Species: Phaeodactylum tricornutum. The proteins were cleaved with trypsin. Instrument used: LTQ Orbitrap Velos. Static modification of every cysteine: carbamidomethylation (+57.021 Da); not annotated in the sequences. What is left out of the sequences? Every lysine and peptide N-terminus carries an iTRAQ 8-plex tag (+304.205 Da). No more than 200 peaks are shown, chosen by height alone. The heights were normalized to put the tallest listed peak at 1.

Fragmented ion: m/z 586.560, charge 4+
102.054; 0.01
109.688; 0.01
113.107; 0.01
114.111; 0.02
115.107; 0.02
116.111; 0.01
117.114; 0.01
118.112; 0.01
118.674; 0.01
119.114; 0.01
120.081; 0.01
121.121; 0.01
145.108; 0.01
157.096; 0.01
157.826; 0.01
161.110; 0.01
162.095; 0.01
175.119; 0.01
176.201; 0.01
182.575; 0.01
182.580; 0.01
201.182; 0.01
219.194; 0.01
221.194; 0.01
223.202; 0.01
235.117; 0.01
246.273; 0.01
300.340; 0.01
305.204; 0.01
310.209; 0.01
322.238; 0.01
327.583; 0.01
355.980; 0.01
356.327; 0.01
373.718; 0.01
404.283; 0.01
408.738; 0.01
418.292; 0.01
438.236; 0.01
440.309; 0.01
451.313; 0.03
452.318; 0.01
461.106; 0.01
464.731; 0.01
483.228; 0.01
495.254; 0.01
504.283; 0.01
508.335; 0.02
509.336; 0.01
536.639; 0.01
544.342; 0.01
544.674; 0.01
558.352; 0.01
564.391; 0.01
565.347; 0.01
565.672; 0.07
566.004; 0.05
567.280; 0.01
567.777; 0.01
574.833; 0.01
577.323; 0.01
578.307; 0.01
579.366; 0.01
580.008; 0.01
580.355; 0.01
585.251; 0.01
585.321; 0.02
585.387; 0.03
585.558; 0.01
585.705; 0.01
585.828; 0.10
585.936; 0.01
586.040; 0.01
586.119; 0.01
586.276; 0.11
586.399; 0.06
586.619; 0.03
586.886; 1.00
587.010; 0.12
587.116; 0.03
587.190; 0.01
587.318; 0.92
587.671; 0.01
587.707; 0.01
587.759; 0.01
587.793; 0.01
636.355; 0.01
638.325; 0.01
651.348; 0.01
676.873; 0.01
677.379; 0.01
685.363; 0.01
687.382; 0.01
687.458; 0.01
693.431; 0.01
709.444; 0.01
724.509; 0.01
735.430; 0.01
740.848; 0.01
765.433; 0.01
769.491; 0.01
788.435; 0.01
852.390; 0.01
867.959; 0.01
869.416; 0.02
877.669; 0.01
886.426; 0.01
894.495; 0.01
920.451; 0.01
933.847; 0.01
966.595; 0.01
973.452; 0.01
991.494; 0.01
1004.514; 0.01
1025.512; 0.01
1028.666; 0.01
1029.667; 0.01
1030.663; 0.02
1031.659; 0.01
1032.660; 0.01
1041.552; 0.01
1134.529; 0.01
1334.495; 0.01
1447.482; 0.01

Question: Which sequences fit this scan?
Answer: GTNIDDAPTIFEGEQK (prob. 99%)

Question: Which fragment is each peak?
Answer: 102.054 imm E; 113.107 reporter ion; 114.111 reporter ion; 115.107 reporter ion; 116.111 reporter ion; 117.114 reporter ion; 118.112 reporter ion; 119.114 reporter ion; 121.121 reporter ion; 451.313 y_1; 452.318 y_1 13C; 577.323 b_3; 579.366 y_2; 676.873 y_9++; 677.379 y_9++ 13C; 765.433 y_4; 894.495 y_5; 920.451 b_6; 991.494 b_7; 1041.552 y_6